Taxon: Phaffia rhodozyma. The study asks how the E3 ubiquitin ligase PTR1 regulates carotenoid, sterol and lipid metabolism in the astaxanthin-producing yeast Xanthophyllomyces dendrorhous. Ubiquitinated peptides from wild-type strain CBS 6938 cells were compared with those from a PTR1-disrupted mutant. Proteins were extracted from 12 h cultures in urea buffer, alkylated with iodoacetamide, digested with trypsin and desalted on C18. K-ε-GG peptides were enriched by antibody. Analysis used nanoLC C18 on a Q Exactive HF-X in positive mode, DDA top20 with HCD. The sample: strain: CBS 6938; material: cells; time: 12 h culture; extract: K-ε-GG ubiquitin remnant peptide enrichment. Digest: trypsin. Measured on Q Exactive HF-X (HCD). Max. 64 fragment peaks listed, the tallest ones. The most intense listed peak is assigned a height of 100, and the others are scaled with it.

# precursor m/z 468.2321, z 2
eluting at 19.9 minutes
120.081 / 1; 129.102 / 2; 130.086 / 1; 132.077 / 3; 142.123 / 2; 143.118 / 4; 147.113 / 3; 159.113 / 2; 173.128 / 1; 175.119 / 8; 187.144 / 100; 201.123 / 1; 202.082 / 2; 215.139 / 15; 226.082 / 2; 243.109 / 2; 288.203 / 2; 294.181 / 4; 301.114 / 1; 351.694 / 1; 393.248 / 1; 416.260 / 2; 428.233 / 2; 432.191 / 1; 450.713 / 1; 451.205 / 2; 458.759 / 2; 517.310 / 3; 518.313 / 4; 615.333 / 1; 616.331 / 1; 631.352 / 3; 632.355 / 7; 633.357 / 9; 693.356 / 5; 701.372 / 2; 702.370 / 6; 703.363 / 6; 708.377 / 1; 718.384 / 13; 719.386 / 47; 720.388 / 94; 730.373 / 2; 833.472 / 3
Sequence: NQGNEVFK
Confidence: 90%
Lower-ranked matches: none
Calculated mass: 934.4508 Da
Cleavages seen: 4 of 7
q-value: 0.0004
From protein: Molecular co-chaperone STI1 (A0A0F7SZ19)
Species: Phaffia rhodozyma
Residues the ladder does not order: N1-Q2, G3-E5
Marked peaks: 120.081: F immonium, 129.102: y1-H2O, 130.086: y1-NH3, 147.113: y1, 226.082: b2-NH3, 243.109: b2, 294.181: y2, 393.248: y3, 693.356: y6
Probably co-isolated: TLSNTQIR, 2+, precursor 466.76. Ions: 175.119: y1, 215.139: b2, 288.203: y2, 416.260: y3, 517.310: y4, 631.352: y5, 718.384: y6